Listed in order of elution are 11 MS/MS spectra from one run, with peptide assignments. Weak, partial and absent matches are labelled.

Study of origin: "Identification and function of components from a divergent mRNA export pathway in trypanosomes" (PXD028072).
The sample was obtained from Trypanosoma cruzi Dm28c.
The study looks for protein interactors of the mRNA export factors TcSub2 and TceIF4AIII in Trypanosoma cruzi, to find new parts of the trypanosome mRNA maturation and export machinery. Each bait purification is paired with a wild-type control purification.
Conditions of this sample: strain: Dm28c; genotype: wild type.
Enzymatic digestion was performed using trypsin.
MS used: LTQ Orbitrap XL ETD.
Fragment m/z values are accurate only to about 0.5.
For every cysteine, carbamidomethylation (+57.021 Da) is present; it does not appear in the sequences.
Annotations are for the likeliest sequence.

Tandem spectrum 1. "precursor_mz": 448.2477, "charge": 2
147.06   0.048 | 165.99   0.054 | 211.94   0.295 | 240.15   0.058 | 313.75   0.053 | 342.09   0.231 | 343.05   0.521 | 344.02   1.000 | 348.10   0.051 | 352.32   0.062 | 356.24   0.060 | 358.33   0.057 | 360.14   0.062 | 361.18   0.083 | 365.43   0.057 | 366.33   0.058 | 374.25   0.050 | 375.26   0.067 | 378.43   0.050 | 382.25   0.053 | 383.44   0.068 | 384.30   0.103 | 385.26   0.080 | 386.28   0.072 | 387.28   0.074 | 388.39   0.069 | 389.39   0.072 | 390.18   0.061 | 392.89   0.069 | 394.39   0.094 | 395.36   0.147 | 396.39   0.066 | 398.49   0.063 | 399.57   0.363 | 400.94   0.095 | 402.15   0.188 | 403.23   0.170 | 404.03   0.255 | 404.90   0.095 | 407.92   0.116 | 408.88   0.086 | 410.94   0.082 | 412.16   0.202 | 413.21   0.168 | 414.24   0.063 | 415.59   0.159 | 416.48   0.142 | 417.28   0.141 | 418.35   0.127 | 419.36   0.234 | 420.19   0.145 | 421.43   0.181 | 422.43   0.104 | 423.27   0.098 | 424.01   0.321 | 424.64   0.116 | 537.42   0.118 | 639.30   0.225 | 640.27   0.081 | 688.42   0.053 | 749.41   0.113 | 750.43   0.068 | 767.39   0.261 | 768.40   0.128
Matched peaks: y1 = 147.06 | y5 = 639.30 | y6 = 767.39 | y6^2 = 384.30 | b3 = 344.02 | b6 = 749.41 | b2-17 = 240.15 | y5 iso1 = 640.27 | y6 iso1 = 768.40
Peptide call: KKSEFEK
Match probability: 35%

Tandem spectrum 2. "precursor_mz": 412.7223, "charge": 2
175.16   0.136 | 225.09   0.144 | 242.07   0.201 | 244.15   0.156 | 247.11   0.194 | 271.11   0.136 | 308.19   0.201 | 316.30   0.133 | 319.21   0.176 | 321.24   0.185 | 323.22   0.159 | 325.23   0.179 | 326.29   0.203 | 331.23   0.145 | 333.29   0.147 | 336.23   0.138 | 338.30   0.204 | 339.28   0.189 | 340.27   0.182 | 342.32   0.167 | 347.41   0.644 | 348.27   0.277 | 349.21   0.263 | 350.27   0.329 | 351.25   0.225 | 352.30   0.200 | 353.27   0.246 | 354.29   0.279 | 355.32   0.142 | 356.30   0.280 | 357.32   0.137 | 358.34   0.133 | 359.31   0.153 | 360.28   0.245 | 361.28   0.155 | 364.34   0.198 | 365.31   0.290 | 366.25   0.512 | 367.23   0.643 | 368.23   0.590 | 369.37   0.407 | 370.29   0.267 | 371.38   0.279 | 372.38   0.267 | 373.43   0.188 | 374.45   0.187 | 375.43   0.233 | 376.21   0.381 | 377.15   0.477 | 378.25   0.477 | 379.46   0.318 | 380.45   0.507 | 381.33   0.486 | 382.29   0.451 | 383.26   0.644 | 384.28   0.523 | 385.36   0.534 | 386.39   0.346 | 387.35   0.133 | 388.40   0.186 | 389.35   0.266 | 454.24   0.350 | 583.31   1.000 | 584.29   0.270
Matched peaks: y1 = 175.16 | y3 = 383.26 | y4 = 454.24 | y5 = 583.31 | b2 = 242.07 | b3 = 371.38 | b2-17 = 225.09 | b3-18 = 353.27 | y5 iso1 = 584.29
Peptide call: IQEAHAR
Match probability: 55%

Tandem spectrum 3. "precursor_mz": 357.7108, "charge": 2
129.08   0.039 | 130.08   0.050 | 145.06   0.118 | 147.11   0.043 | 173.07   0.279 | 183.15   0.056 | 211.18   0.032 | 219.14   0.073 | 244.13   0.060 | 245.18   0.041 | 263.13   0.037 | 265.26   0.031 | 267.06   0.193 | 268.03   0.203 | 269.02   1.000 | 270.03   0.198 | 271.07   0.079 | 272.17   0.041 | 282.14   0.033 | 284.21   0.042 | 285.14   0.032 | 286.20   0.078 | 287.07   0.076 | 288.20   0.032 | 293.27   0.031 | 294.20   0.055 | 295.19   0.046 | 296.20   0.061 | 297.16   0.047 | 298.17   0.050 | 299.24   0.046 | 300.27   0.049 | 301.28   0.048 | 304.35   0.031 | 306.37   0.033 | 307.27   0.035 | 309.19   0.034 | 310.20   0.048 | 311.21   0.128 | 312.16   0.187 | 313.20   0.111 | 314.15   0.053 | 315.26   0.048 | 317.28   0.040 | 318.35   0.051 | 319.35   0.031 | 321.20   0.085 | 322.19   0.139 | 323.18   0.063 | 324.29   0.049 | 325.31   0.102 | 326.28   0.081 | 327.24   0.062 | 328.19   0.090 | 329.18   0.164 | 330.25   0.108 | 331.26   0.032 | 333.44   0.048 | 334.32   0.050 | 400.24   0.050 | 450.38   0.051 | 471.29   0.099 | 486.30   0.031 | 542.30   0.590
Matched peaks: y1 = 147.11 | y4 = 400.24 | y5 = 471.29 | y6 = 542.30 | b2 = 173.07 | b3 = 244.13 | a2 = 145.06
Peptide call: TAAAPVGK
Match probability: 80%

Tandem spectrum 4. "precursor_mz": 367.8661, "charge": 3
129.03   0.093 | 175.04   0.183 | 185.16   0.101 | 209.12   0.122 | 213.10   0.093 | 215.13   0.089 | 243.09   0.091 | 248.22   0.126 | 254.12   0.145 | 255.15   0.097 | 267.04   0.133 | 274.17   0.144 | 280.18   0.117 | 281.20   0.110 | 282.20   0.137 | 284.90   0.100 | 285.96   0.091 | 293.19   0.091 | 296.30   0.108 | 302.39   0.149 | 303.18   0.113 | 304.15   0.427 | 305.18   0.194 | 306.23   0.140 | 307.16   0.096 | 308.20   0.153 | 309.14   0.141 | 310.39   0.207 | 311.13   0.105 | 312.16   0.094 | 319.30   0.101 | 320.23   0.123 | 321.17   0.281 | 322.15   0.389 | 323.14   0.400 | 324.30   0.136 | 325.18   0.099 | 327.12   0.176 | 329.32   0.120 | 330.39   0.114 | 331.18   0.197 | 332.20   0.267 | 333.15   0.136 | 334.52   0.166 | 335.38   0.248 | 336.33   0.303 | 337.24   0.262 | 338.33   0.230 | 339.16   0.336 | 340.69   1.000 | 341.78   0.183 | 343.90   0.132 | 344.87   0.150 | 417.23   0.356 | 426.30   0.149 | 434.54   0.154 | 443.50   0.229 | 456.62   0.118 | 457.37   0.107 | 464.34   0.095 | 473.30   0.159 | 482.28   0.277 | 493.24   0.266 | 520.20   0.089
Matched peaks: none made
Peptide call: unknown

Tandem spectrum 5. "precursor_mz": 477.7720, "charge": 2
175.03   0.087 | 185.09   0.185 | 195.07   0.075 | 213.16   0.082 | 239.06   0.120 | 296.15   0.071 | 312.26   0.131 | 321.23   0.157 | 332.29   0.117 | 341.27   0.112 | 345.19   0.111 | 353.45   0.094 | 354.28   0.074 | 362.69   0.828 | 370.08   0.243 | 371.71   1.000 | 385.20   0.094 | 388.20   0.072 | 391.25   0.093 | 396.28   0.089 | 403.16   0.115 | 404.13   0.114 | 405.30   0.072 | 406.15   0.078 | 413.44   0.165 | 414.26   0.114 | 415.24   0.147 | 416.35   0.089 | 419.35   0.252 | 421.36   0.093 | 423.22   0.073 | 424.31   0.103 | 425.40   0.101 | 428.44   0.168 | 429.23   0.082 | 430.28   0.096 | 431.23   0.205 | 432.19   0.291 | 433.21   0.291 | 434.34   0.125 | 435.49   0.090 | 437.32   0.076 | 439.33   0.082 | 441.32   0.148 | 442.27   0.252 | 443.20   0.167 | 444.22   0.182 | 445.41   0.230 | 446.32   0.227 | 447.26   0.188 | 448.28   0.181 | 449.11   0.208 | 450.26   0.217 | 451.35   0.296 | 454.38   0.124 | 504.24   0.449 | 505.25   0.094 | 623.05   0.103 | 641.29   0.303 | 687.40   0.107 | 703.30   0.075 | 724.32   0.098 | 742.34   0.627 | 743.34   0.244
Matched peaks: y1 = 175.03 | y3 = 403.16 | y4 = 504.24 | y5 = 641.29 | y6 = 742.34 | y6^2 = 371.71 | y7^2 = 428.44 | b2 = 213.16 | b4 = 451.35 | y3-18 = 385.20 | y6-18^2 = 362.69 | b2-18 = 195.07 | b3-18 = 296.15 | b4-18 = 433.21 | a2 = 185.09 | a4 = 423.22 | y4 iso1 = 505.25 | y6 iso1 = 743.34
Peptide call: VITHTVER
Match probability: 90%
Backbone bonds with an ion: 6 of 7

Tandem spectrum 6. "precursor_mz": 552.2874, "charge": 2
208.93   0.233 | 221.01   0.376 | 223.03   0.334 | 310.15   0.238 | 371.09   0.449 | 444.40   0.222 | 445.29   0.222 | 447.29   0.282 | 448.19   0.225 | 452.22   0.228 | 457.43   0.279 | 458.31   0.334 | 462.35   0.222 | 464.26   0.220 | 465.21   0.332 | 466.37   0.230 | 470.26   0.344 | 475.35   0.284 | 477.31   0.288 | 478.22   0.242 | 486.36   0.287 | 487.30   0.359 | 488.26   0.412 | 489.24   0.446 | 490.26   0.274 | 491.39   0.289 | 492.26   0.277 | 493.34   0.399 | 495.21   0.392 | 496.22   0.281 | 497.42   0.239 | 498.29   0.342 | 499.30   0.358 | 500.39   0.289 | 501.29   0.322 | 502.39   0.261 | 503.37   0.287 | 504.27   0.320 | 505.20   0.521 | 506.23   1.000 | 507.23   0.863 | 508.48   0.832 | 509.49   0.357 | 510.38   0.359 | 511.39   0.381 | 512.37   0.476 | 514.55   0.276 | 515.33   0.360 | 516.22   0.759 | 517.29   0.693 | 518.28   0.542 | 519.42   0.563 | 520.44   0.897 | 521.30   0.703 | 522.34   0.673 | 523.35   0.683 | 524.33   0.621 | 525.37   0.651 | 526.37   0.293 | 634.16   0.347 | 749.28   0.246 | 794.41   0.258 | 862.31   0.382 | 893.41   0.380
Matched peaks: y4 = 520.44 | y5 = 634.16 | y6 = 749.28 | y7 = 862.31 | y8^2 = 488.26 | b4 = 470.26 | b4-18 = 452.22
Peptide call: KLIDNEESR
Match probability: 85%
Backbone bonds with an ion: 5 of 8

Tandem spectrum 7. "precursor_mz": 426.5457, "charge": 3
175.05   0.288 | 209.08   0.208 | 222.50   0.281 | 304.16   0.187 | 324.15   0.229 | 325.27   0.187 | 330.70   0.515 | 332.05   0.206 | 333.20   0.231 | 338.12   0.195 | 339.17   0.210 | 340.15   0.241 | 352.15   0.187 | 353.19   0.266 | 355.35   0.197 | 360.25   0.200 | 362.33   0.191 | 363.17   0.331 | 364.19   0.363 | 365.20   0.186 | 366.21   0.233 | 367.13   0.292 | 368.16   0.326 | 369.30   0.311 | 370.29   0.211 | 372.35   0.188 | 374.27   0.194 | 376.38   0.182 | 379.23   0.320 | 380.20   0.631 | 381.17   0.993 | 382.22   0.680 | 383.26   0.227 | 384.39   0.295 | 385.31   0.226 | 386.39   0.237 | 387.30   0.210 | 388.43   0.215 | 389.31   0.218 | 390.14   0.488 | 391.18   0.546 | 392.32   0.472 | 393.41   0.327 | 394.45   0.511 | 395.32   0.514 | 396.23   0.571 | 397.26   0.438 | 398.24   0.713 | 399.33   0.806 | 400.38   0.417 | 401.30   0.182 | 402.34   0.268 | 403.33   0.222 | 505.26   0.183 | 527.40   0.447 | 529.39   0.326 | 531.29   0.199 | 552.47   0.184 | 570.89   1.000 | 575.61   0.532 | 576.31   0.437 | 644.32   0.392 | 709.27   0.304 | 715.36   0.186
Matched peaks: y1 = 175.05 | y5^2 = 330.70 | y6^2 = 395.32 | y8^2 = 527.40 | y9^2 = 570.89 | y9^3 = 381.17 | b6^2 = 353.19 | b9^2 = 552.47
Peptide call: HSTYESELRR
Match probability: 85%
Backbone bonds with an ion: 6 of 9

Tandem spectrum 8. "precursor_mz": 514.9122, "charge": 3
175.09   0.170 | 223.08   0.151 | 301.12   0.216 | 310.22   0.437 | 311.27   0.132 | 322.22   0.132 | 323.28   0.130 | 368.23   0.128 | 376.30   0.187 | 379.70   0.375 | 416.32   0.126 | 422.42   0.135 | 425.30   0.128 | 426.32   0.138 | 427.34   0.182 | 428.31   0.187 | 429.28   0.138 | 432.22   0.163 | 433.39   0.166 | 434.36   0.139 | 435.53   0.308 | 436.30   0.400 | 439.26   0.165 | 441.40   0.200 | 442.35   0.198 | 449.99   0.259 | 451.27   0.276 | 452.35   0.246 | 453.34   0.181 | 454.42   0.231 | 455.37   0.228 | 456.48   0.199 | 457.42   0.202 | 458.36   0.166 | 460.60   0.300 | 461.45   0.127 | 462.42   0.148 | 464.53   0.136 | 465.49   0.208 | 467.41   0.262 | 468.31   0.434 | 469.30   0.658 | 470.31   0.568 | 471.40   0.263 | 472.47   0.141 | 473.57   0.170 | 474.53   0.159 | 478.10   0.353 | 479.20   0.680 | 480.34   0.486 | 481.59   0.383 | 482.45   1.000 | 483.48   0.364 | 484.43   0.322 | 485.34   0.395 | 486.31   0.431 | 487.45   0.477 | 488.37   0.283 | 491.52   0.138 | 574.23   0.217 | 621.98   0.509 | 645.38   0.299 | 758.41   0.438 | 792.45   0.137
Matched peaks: y1 = 175.09 | y3 = 432.22 | y5 = 574.23 | y6 = 645.38 | y7 = 792.45 | y8^2 = 465.49 | y12^2 = 621.98 | b2 = 301.12 | b7^2 = 376.30 | b8^2 = 449.99 | b9^2 = 485.34
Peptide call: YHNGAAHFAAAQER
Match probability: 75%

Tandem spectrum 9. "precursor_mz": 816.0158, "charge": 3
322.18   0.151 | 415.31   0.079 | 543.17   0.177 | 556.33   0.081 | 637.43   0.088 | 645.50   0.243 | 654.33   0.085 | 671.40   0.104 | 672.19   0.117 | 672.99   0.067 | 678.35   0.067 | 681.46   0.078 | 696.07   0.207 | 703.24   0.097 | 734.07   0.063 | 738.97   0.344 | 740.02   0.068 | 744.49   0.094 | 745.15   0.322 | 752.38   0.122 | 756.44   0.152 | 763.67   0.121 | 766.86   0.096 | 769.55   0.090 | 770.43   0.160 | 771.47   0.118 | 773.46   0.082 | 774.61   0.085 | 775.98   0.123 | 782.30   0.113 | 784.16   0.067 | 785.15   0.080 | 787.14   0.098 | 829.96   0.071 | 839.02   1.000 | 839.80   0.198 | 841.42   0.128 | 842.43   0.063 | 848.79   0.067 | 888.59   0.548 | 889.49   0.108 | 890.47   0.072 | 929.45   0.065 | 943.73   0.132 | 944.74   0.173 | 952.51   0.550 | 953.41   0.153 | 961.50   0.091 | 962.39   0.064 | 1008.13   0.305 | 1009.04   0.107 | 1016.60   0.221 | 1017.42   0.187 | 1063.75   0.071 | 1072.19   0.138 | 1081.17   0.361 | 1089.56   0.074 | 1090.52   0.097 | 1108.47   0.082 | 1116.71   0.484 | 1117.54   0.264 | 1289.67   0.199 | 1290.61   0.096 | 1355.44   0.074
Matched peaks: y2 = 322.18 | y5 = 637.43 | y11^2 = 681.46 | y12^2 = 738.97 | y14^2 = 839.02 | y15^2 = 888.59 | y16^2 = 952.51 | y17^2 = 1016.60 | y17^3 = 678.35 | y18^2 = 1081.17 | y19^2 = 1116.71 | y19^3 = 745.15 | b4 = 415.31 | b6 = 671.40 | b7 = 770.43 | b8 = 841.42 | y6-18 = 756.44 | y14-18^2 = 829.96 | y18-18^2 = 1072.19 | b6-17 = 654.33 | b7-18 = 752.38 | b5 or b10^2 = 543.17 | b8 iso1 = 842.43
Peptide call: DVAEQQVAEDEENNTHAEDFR
Match probability: 99%
Backbone bonds with an ion: 11 of 20

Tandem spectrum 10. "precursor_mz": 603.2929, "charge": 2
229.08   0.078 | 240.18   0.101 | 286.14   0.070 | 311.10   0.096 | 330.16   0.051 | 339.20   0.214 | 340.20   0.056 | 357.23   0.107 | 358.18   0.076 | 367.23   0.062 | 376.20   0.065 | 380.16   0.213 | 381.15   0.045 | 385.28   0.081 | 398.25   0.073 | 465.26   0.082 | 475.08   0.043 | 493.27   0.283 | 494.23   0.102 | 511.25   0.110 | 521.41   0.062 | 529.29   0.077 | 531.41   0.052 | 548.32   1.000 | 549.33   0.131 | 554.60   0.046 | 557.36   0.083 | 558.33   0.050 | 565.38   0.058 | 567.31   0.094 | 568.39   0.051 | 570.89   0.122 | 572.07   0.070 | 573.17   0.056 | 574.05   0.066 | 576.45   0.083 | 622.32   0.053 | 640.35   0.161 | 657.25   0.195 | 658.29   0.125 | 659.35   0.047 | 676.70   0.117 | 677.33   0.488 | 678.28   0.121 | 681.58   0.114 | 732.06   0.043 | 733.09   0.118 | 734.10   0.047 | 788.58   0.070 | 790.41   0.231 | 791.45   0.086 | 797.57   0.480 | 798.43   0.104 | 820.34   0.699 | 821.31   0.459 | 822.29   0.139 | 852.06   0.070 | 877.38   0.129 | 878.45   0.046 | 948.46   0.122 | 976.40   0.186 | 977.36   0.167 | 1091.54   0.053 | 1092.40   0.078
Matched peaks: y4 = 548.32 | y5 = 677.33 | y5^2 = 339.20 | y6 = 790.41 | y7 = 877.38 | y8 = 948.46 | b5 = 529.29 | y2-18 = 286.14 | b2-18 = 240.18 | b3-18 = 311.10 | b4-18 = 398.25 | b5-18 = 511.25 | b6-18 = 640.35 | y4 iso1 = 549.33 | y5 iso1 = 678.28 | y6 iso1 = 791.45 | y7 iso1 = 878.45
Peptide call: EQASLEPFER
Match probability: 95%
Backbone bonds with an ion: 5 of 9

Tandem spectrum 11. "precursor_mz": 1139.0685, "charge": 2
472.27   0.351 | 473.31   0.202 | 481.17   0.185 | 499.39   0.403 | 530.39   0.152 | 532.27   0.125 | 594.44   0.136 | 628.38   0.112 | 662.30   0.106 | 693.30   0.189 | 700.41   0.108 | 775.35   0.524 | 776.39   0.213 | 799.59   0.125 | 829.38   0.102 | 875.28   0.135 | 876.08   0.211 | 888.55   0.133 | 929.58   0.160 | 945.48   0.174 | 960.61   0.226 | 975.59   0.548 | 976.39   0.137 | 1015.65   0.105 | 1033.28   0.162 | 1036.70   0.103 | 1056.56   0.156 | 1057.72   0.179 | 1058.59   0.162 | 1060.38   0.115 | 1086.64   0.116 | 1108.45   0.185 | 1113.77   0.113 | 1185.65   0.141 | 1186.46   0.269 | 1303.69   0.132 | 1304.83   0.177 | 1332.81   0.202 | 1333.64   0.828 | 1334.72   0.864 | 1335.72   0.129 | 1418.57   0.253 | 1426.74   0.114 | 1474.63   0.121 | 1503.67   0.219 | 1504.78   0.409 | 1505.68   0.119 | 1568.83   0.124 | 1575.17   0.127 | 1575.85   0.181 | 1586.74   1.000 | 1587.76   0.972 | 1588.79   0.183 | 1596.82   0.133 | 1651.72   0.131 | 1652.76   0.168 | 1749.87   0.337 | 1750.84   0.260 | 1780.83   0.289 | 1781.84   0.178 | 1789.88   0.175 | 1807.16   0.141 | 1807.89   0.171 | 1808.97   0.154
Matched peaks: y4 = 472.27 | y9 = 1056.56 | y10 = 1185.65 | y11 = 1332.81 | b7 = 775.35 | b9 = 945.48 | b7 iso1 = 776.39
Peptide call: LFAEDQAGIFEDLENLPEVK
Match probability: 55%